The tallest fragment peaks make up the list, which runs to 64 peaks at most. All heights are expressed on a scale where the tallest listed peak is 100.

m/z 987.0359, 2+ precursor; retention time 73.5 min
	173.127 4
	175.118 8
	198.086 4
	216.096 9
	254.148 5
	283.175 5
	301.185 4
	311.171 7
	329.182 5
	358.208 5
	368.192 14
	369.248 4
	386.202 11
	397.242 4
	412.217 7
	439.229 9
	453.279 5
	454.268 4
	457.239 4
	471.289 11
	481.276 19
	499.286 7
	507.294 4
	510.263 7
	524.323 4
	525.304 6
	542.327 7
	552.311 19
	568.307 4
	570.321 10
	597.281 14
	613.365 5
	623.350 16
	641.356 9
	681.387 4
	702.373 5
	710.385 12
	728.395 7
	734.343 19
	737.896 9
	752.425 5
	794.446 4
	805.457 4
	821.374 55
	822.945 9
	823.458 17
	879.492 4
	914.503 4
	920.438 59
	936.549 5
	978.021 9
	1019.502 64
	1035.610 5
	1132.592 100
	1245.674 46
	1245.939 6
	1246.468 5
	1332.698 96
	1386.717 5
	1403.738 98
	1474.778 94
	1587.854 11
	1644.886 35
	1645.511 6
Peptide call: GGTLGLAASILVVSHGAYMR - confident, 99%
Modified residues: none
Elemental formula: C87H145N25O25S
Precursor error: +0.4 ppm
Bonds covered: 14 of 19
Order taken from the database: G1-T3, G16-M19
Fragment annotation:
| m/z | ion |
|---|---|
| 175.118 | y_1+ |
| 198.086 | b_3-H2O+ |
| 216.096 | b_3+ |
| 301.185 | a_4+ |
| 311.171 | b_4-H2O+ |
| 329.182 | b_4+ |
| 358.208 | a_5+ |
| 368.192 | b_5-H2O+ |
| 386.202 | b_5+ |
| 471.289 | a_6+ |
| 481.276 | b_6-H2O+ |
| 499.286 | b_6+ |
| 542.327 | a_7+ |
| 552.311 | b_7-H2O+ |
| 570.321 | b_7+ |
| 597.281 | y_5+ |
| 613.365 | a_8+ |
| 623.350 | y_11++ |
| 641.356 | b_8+ |
| 702.373 | y_13++ |
| 710.385 | b_9-H2O+ |
| 728.395 | b_9+ |
| 734.343 | y_6+ |
| 737.896 | y_14++ |
| 794.446 | y_15++ |
| 821.374 | y_7+ |
| 822.945 | y_16++ |
| 823.458 | b_10-H2O+ |
| 879.492 | y_17++ |
| 920.438 | y_8+ |
| 936.549 | b_11-H2O+ |
| 978.021 | prec-H2O++ |
| 1019.502 | y_9+ |
| 1035.610 | b_12-H2O+ |
| 1132.592 | y_10+ |
| 1245.674 | y_11+ |
| 1332.698 | y_12+ |
| 1386.717 | y_13-NH3+ |
| 1403.738 | y_13+ |
| 1474.778 | y_14+ |
| 1587.854 | y_15+ |
| 1644.886 | y_16+ |

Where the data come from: This one is from Mus musculus. Experimental condition: material: tibialis anterior muscle (pooled); extract: diGly (K-ε-GG) ubiquitin remnant peptide enrichment. Digested with trypsin. The fragmentation method was HCD, and the measurements were made on Orbitrap Fusion Lumos.